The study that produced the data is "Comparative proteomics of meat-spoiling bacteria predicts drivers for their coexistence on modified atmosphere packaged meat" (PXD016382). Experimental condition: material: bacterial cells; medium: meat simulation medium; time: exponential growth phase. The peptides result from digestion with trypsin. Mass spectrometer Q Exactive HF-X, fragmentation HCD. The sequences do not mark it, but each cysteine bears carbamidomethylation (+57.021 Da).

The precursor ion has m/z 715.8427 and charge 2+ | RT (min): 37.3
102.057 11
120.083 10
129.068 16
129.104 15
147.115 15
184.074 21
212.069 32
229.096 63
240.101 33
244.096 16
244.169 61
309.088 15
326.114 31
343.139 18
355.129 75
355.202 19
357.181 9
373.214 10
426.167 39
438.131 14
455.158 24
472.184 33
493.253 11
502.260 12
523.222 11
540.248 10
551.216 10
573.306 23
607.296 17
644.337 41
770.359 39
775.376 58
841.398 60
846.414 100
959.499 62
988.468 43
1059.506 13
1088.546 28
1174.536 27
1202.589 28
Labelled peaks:
m/z 846.414: y8
m/z 229.096: b2
m/z 959.499: y9
m/z 244.169: y2
m/z 775.376: y7
m/z 644.337: y6
m/z 472.184: b4
m/z 212.069: b2-NH3
m/z 326.114: b3-NH3
m/z 1088.546: y10
m/z 1202.589: y11
m/z 455.158: b4-NH3
m/z 355.202: y3-H2O
m/z 343.139: b3
m/z 244.096: internal NE
m/z 147.115: y1
m/z 129.104: y1-H2O
m/z 502.260: y4
m/z 102.057: immonium E
m/z 373.214: y3
m/z 357.181: internal NEL
Sequence: NNNELAMAAEEPK
Reliability: 0.99
Mods: none; Elemental formula: C58H95N17O23S; Theoretical neutral mass: 1429.6507 Da; Mass error: +14.0 ppm; Backbone bonds with an ion: 10 of 12; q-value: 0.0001; Observed mass: 1429.671 Da; Residues whose order the peaks leave open: none
Likely interfering peptide: EQDAFAYNSQMK (2+, m/z 716.32): y4 493.253, y5 607.296, y6 770.359, y7 841.398, y8 988.468, y9 1059.506, y10 1174.536